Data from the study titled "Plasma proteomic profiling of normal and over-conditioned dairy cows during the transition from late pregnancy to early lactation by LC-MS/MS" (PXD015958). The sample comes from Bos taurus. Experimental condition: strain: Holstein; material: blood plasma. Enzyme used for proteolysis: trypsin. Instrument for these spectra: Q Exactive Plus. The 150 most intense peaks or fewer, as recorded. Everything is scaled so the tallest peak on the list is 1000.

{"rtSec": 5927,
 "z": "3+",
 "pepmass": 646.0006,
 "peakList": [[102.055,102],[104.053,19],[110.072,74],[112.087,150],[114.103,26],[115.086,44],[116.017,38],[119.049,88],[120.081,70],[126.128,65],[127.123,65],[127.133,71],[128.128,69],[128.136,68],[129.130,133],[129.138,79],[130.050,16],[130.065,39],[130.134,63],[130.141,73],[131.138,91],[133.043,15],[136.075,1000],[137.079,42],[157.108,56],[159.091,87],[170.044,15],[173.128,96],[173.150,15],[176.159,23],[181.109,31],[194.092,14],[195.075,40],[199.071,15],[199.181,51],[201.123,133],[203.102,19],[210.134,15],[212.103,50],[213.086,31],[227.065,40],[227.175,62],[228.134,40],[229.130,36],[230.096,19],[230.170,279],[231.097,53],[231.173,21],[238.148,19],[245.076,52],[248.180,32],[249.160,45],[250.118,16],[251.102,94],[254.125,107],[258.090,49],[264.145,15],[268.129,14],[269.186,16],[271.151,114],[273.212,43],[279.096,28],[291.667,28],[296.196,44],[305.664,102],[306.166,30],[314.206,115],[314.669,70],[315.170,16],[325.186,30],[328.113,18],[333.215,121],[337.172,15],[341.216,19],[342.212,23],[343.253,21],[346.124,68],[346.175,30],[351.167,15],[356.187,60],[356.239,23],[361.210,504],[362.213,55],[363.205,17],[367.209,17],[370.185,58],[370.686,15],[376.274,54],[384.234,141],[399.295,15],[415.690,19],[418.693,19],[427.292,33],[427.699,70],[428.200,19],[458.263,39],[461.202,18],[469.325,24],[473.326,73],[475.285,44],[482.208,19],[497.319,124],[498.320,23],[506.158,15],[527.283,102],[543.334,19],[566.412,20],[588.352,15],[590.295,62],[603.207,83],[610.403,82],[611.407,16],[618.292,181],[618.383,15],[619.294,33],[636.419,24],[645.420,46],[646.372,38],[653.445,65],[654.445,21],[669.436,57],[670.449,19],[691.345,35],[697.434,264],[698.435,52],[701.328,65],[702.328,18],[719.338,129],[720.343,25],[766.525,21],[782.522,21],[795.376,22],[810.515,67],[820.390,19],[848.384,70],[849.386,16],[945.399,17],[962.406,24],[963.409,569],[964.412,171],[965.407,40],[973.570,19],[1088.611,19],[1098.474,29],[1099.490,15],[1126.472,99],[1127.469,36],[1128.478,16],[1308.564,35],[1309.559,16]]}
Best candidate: not identified
Precursor neutral mass: 1934.980 Da